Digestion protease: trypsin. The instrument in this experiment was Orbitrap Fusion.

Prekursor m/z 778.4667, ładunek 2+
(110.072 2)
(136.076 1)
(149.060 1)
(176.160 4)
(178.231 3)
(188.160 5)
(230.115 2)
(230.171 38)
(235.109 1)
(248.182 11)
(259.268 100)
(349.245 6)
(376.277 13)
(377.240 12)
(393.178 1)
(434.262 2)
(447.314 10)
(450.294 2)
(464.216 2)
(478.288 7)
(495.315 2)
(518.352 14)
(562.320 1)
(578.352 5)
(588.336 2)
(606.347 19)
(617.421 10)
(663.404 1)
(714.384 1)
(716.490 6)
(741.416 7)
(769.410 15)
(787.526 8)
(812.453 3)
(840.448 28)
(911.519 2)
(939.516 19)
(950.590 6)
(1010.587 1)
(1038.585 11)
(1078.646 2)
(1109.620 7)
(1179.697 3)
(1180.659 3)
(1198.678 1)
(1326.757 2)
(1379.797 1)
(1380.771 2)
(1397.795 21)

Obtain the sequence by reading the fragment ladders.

With m/z 778.4667 and charge 2+, the precursor has a neutral mass of 1554.919 Da.

y series from the C-terminal end, starting value H2O + H+ (19.018):
y1 376.277: +357.259 = K(+229.16)
y2 447.314: +71.037 = A
y3 518.352: +71.038 = A
y4 617.421: +99.069 = V
y5 716.490: +99.069 = V
y6 787.526: +71.036 = A
y7 950.590: +163.064 = Y
y8 1078.646: +128.056 = Q
y9 1179.697: +101.051 = T
Remainder from the last y ion to MH+: 376.23 = F with the terminal +229.16

With a proton (1.007) as the starting point, the b ladder from the N-terminus reads:
b1 377.240: +376.233 = F with the terminal +229.16
b2 478.288: +101.048 = T
b3 606.347: +128.059 = Q
b4 769.410: +163.063 = Y
b5 840.448: +71.038 = A
b6 939.516: +99.068 = V
b7 1038.585: +99.069 = V
b8 1109.620: +71.035 = A
b9 1180.659: +71.039 = A
Subtracting water and the last b ion from MH+: 357.26 = K(+229.16)

(tmt)-FTQYAVVAAK(tmt), calculated mass 1554.918 Da, is the peptide that was matched.

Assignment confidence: 99%
Assignments: [(136.08, "immonium Y"), (230.12, "int. TQ"), (230.17, "cleaved tag"), (235.11, "int. YA"), (349.25, "a1"), (376.28, "y1"), (377.24, "b1"), (393.18, "int. TQY"), (447.31, "y2"), (450.29, "a2"), (464.22, "int. TQYA"), (478.29, "b2"), (518.35, "y3"), (578.35, "a3"), (588.34, "b3-H2O"), (606.35, "b3"), (617.42, "y4"), (716.49, "y5"), (741.42, "a4"), (769.41, "b4"), (787.53, "y6"), (812.45, "a5"), (840.45, "b5"), (911.52, "a6"), (939.52, "b6"), (950.59, "y7"), (1010.59, "a7"), (1038.59, "b7"), (1078.65, "y8"), (1109.62, "b8"), (1179.70, "y9"), (1180.66, "b9")]